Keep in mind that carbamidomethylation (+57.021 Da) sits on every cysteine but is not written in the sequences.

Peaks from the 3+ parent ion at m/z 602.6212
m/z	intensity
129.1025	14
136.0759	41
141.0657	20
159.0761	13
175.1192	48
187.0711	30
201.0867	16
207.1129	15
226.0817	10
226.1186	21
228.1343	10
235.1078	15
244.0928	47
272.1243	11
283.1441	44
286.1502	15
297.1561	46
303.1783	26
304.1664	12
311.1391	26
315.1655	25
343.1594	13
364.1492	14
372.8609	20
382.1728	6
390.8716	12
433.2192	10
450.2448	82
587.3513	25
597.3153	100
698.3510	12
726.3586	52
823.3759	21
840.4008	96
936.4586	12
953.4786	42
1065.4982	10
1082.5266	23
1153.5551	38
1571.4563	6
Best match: ADGVFYAELNEFFQR
ID confidence: 0.99
Alternatives: none
Chemical formula: C84H116N20O25
Theoretical neutral mass: 1804.8420 Da
Precursor error: -0.2 ppm
Share of listed intensity explained: 84%
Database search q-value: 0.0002
Protein: 40S ribosomal protein S3 (BJF96_g4548, A0A2J8CNG2)
Precursor neutral mass: 1804.842 Da
Cleavage: one end was not made by the enzyme
Order taken from the database: A1-D2, F5-Y6
Interpreted peaks:
| m/z | ion |
|---|---|
| 175.1192 | y1 |
| 303.1783 | y2 |
| 450.2448 | y3 |
| 597.3153 | y4 |
| 726.3586 | y5 |
| 840.4008 | y6 |
| 953.4786 | y7 |
| 1082.5266 | y8 |
| 1153.5551 | y9 |
| 187.0711 | b2 |
| 244.0928 | b3 |
| 343.1594 | b4 |
| 286.1502 | y2-NH3 |
| 433.2192 | y3-NH3 |
| 823.3759 | y6-NH3 |
| 936.4586 | y7-NH3 |
| 1065.4982 | y8-NH3 |
| 226.0817 | b3-H2O |
| 159.0761 | a2 |
| 315.1655 | a4 |
| 201.0867 | internal AE |
| 207.1129 | internal YA-CO |
| 228.1343 | internal LN |
| 235.1078 | internal YA |
| 272.1243 | internal DGV |
| 283.1441 | internal FY-CO |
| 304.1664 | internal GVF |
| 311.1391 | internal FY |
| 364.1492 | internal YAE |
| 136.0759 | imm(Y) |

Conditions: The sample analysed here came from Verticillium dahliae JR2. Mycelia grown 2 days in simulated xylem medium in light; GFP-trap pull-down; chloroform-methanol extraction; trypsin digestion with RapiGest; StageTip cleanup; LC-MS/MS on Q Exactive HF (HCD); MaxQuant/Perseus label-free analysis. Sample details: strain: JR2; material: mycelium; medium: simulated xylem medium; time: 2 days; extract: GFP pull-down eluate. The protein sample was treated with trypsin for digestion. These spectra were measured on Q Exactive HF. Fragments with a clear isotope pattern were recalculated as singly charged ions.